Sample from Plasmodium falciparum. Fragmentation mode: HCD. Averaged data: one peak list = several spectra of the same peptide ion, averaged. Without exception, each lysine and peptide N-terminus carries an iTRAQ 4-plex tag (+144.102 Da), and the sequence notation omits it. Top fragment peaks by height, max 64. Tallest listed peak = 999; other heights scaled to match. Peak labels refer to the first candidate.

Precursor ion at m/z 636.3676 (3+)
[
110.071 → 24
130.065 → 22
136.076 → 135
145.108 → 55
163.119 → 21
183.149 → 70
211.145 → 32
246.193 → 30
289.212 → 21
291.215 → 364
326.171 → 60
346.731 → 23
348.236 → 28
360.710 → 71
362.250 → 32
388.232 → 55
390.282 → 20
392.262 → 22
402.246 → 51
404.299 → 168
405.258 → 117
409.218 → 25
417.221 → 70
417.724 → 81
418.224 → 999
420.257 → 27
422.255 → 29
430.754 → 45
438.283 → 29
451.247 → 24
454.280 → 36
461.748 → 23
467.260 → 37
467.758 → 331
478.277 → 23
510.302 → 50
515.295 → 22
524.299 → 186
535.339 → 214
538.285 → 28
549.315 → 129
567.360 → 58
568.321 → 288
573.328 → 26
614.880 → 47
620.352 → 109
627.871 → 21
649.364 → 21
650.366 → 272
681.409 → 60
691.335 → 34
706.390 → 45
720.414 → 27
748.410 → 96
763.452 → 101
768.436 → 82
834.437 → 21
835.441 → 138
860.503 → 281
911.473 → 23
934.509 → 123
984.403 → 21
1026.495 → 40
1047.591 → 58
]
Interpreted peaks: 291.215 y1, 404.299 y2, 535.339 y3, 650.366 y4, 763.452 y5, 860.503 y6, 430.754 y6^2, 720.414 b4, 360.710 b4^2, 835.441 b5, 418.224 b5^2, 934.509 b6, 467.758 b6^2, 1047.591 b7, 524.299 b7^2, 409.218 b5-18^2, 515.295 b7-18^2, 183.149 int(LP-28), 211.145 int(LP), 326.171 int(PLD), 145.108 intact tag
Candidate peptides:
- SKSEDVLPLDMLK, secure
Formula: C76[13C]9H147N18[15N]3O25S